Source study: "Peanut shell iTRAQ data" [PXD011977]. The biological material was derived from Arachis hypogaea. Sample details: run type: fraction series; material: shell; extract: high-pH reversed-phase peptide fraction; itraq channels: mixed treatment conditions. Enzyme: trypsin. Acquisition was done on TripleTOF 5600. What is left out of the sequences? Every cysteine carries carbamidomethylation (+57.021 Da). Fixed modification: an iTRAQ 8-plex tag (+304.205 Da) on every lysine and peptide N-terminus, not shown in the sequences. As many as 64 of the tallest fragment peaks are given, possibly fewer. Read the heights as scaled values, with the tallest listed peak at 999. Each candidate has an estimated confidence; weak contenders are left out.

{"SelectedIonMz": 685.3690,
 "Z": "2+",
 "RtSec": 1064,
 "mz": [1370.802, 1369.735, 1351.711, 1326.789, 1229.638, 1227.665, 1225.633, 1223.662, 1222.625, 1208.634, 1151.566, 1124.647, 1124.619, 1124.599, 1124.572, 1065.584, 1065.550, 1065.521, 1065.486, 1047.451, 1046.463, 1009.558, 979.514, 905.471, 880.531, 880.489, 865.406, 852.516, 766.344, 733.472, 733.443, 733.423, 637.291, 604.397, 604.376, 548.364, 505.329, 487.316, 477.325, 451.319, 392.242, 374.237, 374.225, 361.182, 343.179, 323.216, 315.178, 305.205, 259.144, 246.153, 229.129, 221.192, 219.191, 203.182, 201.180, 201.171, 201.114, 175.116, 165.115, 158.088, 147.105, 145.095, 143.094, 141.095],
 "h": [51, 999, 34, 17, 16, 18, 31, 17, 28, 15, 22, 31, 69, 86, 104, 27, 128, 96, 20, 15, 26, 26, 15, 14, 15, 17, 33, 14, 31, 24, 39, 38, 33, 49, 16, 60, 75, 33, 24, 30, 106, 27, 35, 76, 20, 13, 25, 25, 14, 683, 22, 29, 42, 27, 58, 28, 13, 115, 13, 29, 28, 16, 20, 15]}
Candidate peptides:
#1 SIVEFEN[Deamidated]AR | 99%
PTMs: deamidation on N7; Chemical formula: C53[13C]7H96N15[15N]O20; Calculated monoisotopic mass: 1368.7192 Da; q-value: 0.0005; Precursor neutral mass: 1368.723 Da; Residues the ladder does not order: F5-E6
Ions assigned: 175.116 [y1], 229.129 [y2-NH3], 246.153 [y2], 361.182 [y3], 392.242 [b1], 477.325 [a2], 487.316 [b2-H2O], 505.329 [b2], 604.397 [b3], 637.291 [y5], 733.443 [b4], 766.344 [y6], 865.406 [y7], 1009.558 [b6], 1124.572 [b7]